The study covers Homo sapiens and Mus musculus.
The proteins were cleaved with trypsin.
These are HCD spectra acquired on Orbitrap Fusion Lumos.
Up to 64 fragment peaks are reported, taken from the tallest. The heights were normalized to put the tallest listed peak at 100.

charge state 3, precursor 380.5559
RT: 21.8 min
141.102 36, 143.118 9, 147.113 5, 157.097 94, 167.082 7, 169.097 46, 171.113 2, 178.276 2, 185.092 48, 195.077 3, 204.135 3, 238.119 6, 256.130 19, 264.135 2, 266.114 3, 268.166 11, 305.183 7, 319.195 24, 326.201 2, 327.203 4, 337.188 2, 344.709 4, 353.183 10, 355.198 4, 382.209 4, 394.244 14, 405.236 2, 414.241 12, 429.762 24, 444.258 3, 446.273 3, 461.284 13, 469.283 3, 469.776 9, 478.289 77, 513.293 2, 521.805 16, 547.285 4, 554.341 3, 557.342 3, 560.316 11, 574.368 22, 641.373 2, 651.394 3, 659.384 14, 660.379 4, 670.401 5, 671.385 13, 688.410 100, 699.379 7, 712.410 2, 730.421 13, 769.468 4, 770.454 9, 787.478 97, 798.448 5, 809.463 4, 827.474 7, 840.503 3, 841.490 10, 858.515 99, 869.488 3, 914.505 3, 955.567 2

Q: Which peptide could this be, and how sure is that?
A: {"PSPAVNLRTGK": "confident"}

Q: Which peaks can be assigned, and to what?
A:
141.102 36 internal PA-CO, 143.118 9 internal AV-CO, 147.113 5 y1, 157.097 94 a2, 167.082 7 b2-H2O, 169.097 46 internal PA, 171.113 2 internal AV, 178.276 2 none, 185.092 48 b2, 195.077 3 none, 204.135 3 y2, 238.119 6 internal SPA-H2O, 256.130 19 internal SPA, 264.135 2 b3-H2O, 266.114 3 none, 268.166 11 internal PAV, 305.183 7 y3, 319.195 24 y9+++, 326.201 2 none, 327.203 4 internal VNL, 337.188 2 none, 344.709 4 y6++, 353.183 10 b4, 355.198 4 internal SPAV, 382.209 4 internal PAVN, 394.244 14 y7++, 405.236 2 none, 414.241 12 none, 429.762 24 y8++, 444.258 3 y4-NH3, 446.273 3 none, 461.284 13 y4, 469.283 3 y9-H2O++, 469.776 9 y9-NH3++, 478.289 77 y9++, 513.293 2 y10-NH3++, 521.805 16 y10++, 547.285 4 none, 554.341 3 none, 557.342 3 y5-NH3, 560.316 11 none, 574.368 22 y5, 641.373 2 none, 651.394 3 internal PAVNLR, 659.384 14 none, 660.379 4 none, 670.401 5 y6-H2O, 671.385 13 y6-NH3, 688.410 100 y6, 699.379 7 none, 712.410 2 none, 730.421 13 none, 769.468 4 y7-H2O, 770.454 9 y7-NH3, 787.478 97 y7, 798.448 5 none, 809.463 4 none, 827.474 7 none, 840.503 3 y8-H2O, 841.490 10 y8-NH3, 858.515 99 y8, 869.488 3 none, 914.505 3 none, 955.567 2 y9